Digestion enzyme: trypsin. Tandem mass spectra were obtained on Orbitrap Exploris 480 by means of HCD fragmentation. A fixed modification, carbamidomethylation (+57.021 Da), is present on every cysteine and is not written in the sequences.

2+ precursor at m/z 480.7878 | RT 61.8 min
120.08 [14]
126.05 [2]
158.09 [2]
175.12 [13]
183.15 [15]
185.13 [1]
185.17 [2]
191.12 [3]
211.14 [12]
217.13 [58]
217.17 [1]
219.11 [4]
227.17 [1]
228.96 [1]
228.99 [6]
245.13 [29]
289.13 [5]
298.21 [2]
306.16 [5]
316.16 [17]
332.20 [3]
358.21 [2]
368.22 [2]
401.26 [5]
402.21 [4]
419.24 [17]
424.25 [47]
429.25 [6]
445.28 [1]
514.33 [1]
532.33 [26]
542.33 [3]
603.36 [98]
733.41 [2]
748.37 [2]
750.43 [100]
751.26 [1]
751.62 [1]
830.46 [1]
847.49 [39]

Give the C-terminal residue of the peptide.
Arginine, symbol R.

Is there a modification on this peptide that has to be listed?
None to report.

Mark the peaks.
y_6+ at 750.43 | y_5+ at 603.36 | PF-CO internal at 217.13 | y_7++ at 424.25 | y_7+ at 847.49 | PF internal at 245.13 | y_4+ at 532.33 | y_3+ at 419.24 | PFA internal at 316.16 | a_2+ at 183.15 | imm. F at 120.08 | y_1+ at 175.12 | b_2+ at 211.14 | b_4+ at 429.25 | y_2+ at 306.16 | a_4+ at 401.26 | y_2-NH3+ at 289.13 | FA internal at 219.11 | y_3-NH3+ at 402.21 | b_5+ at 542.33 | FAI internal at 332.20 | FA-CO internal at 191.12 | y_6-NH3+ at 733.41 | AIL internal at 298.21 | y_1-NH3+ at 158.09 | b_3+ at 358.21 | y_7-NH3+ at 830.46 | IL internal at 227.17 | AI internal at 185.13

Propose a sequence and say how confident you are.
1) IPFAILMR (secure, 99%)

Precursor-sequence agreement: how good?
The theoretical m/z is 480.7886, which gives an error of -1.7 ppm.

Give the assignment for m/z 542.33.
m/z 542.33 is b_5+: the first 5 residues (IPFAI), charge 1+.

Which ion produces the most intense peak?
What appears at m/z 750.43 is y_6+, namely the last 6 residues (FAILMR), charge 1+.